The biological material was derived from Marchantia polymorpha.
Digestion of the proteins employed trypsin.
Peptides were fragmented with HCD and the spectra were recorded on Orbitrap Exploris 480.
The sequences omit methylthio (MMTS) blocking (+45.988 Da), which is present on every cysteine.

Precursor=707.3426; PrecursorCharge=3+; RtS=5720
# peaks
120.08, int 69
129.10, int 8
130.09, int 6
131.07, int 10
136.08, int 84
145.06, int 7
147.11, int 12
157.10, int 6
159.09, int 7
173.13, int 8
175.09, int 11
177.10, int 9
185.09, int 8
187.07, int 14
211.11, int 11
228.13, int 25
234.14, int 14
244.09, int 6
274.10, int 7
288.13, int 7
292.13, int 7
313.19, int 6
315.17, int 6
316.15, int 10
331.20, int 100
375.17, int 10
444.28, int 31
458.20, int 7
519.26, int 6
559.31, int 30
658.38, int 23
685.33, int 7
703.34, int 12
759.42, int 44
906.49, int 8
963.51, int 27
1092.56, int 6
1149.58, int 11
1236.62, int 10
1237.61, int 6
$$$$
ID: VQSGFTTYSGEGFTVDLPSK (0.99)
Mods: none
Mass error: -2.4 ppm
Precursor neutral mass: 2119.006 Da
Residues whose order the peaks leave open: V1-Q2, G4-F5, T6-S9
Fragment annotation:
331.20 → y3
136.08 → imm(Y)
120.08 → imm(F)
759.42 → y7
444.28 → y4
559.31 → y5
963.51 → y9
228.13 → b2
658.38 → y6
234.14 → y2
187.07 → GE internal
147.11 → y1
703.34 → b7-H2O
1149.58 → y11
211.11 → b2-NH3
316.15 → TVD internal
906.49 → y8
129.10 → y1-H2O
185.09 → PS internal
145.06 → SG internal
274.10 → SGE internal
292.13 → SGF internal
313.19 → y3-H2O
315.17 → b3
130.09 → y1-NH3
1092.56 → y10
244.09 → GEG internal
157.10 → y3-H2O^2+
519.26 → b5